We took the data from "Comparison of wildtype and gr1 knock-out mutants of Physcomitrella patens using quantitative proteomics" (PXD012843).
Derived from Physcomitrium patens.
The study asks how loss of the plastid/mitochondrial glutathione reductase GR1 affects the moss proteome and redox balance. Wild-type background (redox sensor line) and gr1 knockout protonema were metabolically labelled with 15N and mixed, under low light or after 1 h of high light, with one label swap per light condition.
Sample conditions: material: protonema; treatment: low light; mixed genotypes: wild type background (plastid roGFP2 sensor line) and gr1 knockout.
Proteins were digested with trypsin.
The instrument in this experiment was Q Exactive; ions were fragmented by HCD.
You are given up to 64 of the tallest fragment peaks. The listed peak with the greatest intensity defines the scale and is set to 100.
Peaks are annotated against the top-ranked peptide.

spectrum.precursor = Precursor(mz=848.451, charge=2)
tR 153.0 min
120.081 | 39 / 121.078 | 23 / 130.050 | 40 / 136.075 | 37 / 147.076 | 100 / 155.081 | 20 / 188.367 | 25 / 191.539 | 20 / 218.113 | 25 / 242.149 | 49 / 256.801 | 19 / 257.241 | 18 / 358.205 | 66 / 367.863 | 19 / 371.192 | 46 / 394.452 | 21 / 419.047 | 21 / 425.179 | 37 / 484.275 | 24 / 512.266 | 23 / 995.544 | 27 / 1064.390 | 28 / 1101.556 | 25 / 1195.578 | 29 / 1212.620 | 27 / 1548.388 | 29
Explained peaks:
147.076 → y1 +Q
218.113 → y2 +A
1212.620 → y11
242.149 → b3 +IGA
484.275 → b5 +LE
995.544 → b10
130.050 → y1-NH3
371.192 → int(GALE)
Plausible peptides: {"IGALEPTELAIQQNAQ": 0.90}
Mods: none | Molecular formula: C73H122N20O26 | Monoisotopic mass: 1694.8839 Da | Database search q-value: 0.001 | Precursor neutral mass: 1694.887 Da | Specificity: one end was not made by the enzyme